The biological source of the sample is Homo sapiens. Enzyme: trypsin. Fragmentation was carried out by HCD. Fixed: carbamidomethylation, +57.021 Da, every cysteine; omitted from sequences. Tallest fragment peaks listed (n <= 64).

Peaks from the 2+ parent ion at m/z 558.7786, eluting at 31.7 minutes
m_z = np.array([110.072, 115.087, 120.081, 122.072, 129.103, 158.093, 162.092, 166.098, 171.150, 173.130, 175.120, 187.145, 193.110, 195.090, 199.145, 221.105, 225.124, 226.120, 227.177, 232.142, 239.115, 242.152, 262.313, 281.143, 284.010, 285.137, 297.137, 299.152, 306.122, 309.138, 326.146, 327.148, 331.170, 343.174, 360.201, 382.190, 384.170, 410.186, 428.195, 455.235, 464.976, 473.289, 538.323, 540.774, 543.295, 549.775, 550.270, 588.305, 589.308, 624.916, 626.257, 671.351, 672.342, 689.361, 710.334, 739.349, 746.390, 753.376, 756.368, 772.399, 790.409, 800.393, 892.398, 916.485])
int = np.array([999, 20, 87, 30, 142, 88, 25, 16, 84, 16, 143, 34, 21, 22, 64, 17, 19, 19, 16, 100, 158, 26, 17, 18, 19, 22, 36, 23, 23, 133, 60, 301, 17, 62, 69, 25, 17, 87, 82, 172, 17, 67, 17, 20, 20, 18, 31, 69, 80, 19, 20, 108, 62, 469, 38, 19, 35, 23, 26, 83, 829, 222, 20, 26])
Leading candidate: (ac)-FHTESLQGR, probability 99%
Mods: acetylation on the N-terminus; Chemical formula: C48H73N15O16; Source protein: Protein HEXIM2 (HEXIM2, Q96MH2); Protein positions: 200-208; Order taken from the database: F1-H2, E4-S5
Annotated peaks: 175.120 y1; 232.142 y2; 360.201 y3; 473.289 y4; 689.361 y6; 790.409 y7; 327.148 b2; 428.195 b3; 158.093 y1-NH3; 343.174 y3-NH3; 543.295 y5-NH3; 671.351 y6-H2O; 672.342 y6-NH3; 772.399 y7-H2O; 455.235 y8-H2O++; 309.138 b2-H2O; 410.186 b3-H2O; 626.257 b5-H2O; 739.349 b6-H2O; 162.092 a1; 299.152 a2; 549.775 p-H2O++; 550.270 p-NH3++; 221.105 HT-H2O internal; 239.115 HT internal; 242.152 LQ internal; 110.072 Imm-H; 120.081 Imm-F